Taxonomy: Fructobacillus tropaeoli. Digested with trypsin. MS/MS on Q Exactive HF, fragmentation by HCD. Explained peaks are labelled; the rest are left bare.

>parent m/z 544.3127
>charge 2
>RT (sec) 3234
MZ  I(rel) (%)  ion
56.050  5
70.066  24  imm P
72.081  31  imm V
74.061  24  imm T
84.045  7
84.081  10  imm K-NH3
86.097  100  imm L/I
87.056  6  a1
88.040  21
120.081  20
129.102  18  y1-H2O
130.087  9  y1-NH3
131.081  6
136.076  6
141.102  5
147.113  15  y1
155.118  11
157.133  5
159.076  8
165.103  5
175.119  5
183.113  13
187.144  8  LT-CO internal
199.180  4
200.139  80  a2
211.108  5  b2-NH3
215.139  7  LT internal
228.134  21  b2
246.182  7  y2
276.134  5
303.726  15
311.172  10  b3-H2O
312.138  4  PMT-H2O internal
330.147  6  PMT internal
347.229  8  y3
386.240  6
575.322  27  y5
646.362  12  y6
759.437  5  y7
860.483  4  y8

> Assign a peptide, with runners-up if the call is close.
NLTLAPMTVK 0.99